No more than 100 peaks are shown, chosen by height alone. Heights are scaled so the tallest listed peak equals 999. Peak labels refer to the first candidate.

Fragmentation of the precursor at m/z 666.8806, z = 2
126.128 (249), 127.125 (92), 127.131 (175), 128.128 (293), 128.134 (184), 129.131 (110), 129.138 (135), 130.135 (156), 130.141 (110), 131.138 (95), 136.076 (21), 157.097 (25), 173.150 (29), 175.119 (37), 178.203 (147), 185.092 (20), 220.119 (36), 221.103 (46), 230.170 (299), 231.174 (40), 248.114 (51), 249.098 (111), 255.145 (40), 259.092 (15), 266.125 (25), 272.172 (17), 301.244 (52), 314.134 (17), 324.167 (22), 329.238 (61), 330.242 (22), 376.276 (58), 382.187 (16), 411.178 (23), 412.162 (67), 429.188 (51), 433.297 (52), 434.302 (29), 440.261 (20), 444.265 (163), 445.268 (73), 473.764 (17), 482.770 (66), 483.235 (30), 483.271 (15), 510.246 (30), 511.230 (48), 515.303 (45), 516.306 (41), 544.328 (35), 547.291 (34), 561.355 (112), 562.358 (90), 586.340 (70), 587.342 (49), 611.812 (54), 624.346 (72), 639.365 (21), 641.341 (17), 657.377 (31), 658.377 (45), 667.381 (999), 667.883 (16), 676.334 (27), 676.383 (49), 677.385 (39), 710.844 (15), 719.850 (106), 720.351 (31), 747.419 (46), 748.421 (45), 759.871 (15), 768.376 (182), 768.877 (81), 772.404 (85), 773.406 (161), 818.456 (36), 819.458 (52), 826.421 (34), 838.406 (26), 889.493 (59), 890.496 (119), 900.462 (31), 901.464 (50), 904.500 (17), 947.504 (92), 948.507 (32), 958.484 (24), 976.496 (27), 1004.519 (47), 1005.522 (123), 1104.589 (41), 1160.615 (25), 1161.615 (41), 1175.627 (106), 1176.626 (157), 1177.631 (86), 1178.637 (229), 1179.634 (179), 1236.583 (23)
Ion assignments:
376.276 y1
433.297 y2
561.355 y3
676.383 y4
747.419 y5
818.456 y6
889.493 y7
1004.519 y8
329.238 b1
444.265 b2
515.303 b3
586.340 b4
657.377 b5
772.404 b6
900.462 b7
544.328 y3-NH3
658.377 y4-H2O
639.365 b5-H2O
301.244 a1
230.170 tag ion
126.128 reporter
127.125 reporter
127.131 reporter
128.128 reporter
128.134 reporter
129.131 reporter
129.138 reporter
130.135 reporter
130.141 reporter
131.138 reporter
231.174 tag ion M+1
330.242 b1 M+1
434.302 y2 M+1
445.268 b2 M+1
587.342 b4 M+1
677.385 y4 M+1
748.421 y5 M+1
Potential peptides:
- [TMT6plex]-VDAAAN[Deamidated]QGK[TMT6plex] 0.99
Modifications: a TMT 6/10/11-plex tag on the N-terminus, deamidation on N6 and a TMT 6/10/11-plex tag on K9; Theoretical neutral mass: 1331.7451 Da; Error: +1.2 ppm; Matched intensity: 42%; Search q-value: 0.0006; Species: Mus musculus; Measured neutral mass: 1331.747 Da; Residues the ladder does not order: none

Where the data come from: Sample organism: Mus musculus. Experimental condition: run type: fraction series; material: liver; genotype: Hlcs floxed; time: 24 h fasted; tmt mix: eGFP-injected control and iCre-injected Hlcs liver knockout; fraction: 17. Cleavage enzyme: trypsin. MS instrument: Orbitrap Fusion Lumos | fragmentation: HCD.